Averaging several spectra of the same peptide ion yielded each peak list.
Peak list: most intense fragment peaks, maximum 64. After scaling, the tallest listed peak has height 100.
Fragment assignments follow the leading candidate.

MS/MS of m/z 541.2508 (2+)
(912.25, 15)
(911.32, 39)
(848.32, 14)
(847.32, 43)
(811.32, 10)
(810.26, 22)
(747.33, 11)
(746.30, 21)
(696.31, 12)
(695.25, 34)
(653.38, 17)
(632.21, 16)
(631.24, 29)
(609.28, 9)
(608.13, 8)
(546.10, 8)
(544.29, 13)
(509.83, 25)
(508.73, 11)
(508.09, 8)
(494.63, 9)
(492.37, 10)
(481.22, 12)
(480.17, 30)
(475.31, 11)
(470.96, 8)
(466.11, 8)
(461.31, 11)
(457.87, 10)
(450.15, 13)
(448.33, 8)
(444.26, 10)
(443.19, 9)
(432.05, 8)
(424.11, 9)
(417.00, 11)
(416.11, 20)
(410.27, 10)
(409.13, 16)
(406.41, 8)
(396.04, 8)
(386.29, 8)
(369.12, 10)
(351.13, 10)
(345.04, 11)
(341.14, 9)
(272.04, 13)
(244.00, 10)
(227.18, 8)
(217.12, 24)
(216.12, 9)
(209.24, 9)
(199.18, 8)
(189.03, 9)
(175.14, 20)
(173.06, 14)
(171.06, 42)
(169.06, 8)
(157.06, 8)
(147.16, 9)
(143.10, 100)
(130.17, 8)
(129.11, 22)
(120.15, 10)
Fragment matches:
| m/z | ion |
|---|---|
| 175.14 | y1 |
| 409.13 | y3 |
| 480.17 | y4 |
| 608.13 | y5 |
| 695.25 | y6 |
| 810.26 | y7 |
| 911.32 | y8 |
| 171.06 | b2 |
| 272.04 | b3 |
| 157.06 | y1-18 |
| 369.12 | b4-18 |
| 143.10 | a2 |
| 481.22 | y4 isotope |
| 696.31 | y6 isotope |
| 811.32 | y7 isotope |
| 912.25 | y8 isotope |
Proposed sequence: GITDSQASM(ox)R, 0.99
PTMs: oxidation on M9
Share of listed intensity explained: 40%
Bonds covered: 7 of 9

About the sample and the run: The sample material stems from Zea mays. Dissociation method: HCD. Fragments were measured at unit resolution, so match them within 0.5 m/z.